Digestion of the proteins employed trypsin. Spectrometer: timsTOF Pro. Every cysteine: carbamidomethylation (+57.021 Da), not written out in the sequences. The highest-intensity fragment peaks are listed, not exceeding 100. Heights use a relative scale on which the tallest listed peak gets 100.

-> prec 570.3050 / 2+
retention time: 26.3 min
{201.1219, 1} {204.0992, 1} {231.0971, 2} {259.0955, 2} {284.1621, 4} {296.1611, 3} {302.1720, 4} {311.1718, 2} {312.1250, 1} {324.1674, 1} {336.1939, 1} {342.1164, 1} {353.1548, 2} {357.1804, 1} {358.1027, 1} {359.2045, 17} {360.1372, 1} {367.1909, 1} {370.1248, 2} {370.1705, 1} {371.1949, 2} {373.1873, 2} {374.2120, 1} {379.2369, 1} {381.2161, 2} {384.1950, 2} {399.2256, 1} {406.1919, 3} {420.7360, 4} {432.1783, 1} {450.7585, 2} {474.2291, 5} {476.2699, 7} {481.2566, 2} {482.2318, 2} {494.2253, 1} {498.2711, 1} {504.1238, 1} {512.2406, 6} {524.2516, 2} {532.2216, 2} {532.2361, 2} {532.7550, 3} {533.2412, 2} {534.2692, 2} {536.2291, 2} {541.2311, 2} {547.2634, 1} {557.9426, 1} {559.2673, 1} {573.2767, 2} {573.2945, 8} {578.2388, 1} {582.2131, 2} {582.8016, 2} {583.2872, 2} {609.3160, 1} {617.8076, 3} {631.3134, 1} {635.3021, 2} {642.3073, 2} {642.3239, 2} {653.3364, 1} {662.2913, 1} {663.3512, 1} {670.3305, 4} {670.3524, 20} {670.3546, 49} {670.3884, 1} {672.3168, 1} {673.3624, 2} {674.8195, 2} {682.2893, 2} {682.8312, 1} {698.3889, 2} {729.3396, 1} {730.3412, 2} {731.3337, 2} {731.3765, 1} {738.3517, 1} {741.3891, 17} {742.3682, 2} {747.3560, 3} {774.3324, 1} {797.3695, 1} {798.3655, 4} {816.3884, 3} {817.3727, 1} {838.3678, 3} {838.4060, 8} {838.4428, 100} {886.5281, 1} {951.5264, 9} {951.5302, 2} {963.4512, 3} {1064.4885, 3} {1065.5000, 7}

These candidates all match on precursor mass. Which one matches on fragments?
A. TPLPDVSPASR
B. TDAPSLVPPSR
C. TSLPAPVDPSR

Option: C; peptide: TSLPAPVDPSR.

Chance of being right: 99%
Fragment assignments:
838.4428 y8
670.3524 y6
359.2045 y3
741.3891 y7
951.5264 y9
573.2945 y5
476.2699 y9(2+)
474.2291 y4
284.1621 b3-18
302.1720 b3
381.2161 b4-18
371.1949 y7(2+)
399.2256 b4
201.1219 internal SL
379.2369 internal LPAP
653.3364 y6-17